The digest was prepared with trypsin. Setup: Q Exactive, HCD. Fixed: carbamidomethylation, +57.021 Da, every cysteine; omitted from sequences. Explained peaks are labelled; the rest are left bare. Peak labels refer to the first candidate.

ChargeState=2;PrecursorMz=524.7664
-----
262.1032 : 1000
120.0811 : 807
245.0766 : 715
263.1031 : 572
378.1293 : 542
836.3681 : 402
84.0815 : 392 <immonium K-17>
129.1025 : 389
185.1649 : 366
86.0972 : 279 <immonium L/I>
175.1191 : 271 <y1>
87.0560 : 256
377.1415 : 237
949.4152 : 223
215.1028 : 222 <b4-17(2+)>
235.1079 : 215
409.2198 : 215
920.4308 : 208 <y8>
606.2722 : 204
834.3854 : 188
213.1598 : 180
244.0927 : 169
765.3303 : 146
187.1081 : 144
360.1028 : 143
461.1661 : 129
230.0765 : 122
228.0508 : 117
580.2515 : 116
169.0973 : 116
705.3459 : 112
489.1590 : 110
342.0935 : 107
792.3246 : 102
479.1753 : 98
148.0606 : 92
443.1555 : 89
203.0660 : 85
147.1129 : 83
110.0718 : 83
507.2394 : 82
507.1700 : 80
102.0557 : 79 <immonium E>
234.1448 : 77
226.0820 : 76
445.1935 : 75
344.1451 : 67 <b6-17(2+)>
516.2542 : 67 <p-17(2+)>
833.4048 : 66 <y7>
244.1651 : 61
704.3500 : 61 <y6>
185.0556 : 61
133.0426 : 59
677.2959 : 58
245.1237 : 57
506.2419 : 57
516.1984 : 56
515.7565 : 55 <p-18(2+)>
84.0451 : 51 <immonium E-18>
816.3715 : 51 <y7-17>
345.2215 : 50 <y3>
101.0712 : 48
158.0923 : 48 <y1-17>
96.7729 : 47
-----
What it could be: {"KSETEEIGR": 0.85, "none of these": 0.15}
Mods: none
Molecular formula: C42H73N13O18
Precursor error: -1.3 ppm
Intensity explained: 17%
Bond coverage: 5 of 8
Measured neutral mass: 1047.518 Da
Termini: one end was not made by the enzyme